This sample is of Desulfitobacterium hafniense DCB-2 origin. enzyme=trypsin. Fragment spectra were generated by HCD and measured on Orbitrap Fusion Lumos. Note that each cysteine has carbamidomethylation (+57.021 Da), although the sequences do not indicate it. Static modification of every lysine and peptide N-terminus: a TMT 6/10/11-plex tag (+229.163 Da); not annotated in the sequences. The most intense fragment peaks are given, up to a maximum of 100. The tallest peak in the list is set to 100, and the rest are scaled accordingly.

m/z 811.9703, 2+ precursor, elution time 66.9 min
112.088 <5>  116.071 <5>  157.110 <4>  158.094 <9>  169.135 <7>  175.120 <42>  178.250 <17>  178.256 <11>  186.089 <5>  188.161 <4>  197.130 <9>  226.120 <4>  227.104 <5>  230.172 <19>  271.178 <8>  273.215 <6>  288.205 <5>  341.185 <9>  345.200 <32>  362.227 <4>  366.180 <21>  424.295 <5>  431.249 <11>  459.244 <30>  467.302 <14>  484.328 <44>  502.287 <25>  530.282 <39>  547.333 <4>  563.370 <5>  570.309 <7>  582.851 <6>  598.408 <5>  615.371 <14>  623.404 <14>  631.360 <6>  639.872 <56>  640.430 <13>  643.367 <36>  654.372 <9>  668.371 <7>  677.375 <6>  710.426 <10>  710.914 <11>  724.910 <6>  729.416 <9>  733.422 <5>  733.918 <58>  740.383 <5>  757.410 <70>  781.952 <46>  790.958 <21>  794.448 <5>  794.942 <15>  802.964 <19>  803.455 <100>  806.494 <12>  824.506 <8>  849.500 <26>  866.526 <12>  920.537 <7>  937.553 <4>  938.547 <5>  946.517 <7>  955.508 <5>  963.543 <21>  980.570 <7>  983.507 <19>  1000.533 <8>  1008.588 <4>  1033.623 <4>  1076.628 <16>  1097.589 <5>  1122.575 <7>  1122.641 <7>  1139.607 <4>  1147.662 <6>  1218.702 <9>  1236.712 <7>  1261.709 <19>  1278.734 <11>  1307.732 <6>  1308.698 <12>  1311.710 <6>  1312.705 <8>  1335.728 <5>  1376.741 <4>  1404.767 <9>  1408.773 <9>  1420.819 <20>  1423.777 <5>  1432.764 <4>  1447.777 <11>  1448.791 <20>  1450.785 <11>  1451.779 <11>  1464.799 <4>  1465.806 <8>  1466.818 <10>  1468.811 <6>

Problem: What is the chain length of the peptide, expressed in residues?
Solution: 12 residues.

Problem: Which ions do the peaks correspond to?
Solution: y1 175.120, y2 288.205, y4 484.328, y5 640.430, y7 866.526, y8 980.570, y9²⁺ 547.333, y10²⁺ 582.851, y11 1278.734, y11²⁺ 639.872, b1 345.200, b2 459.244, b3 530.282, b4 643.367, b5 757.410, b7 983.507, b8 1139.607, b8²⁺ 570.309, b10 1335.728, b10²⁺ 668.371, b11²⁺ 724.910, y1-H2O 157.110, y1-NH3 158.094, y2-NH3 271.178, y4-NH3 467.302, y5-NH3 623.404, y7-NH3 849.500, y8-NH3 963.543, y9-NH3 1076.628, y10-NH3 1147.662, y11-NH3 1261.709, y11-NH3²⁺ 631.360, b5-NH3 740.383, b8-NH3 1122.575, a2 431.249, a3 502.287, a4 615.371, a5 729.416, a7 955.508, a10 1307.732, prec-H2O²⁺ 802.964, prec-NH3²⁺ 803.455, internal PV-CO 169.135, internal NA 186.089, internal PV 197.130, internal PE 227.104, immonium R-NH3 112.088, whole tag 230.172

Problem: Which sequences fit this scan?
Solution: DNALNPERPVLR, 99%

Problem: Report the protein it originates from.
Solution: Pyruvate:ferredoxin oxidoreductase (Dhaf_0054, B8FY18), residues 204 to 215.

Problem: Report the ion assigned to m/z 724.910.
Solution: At m/z 724.910: b11²⁺, corresponding to the first 11 residues (DNALNPERPVL), charge 2+.

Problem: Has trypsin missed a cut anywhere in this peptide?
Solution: Zero.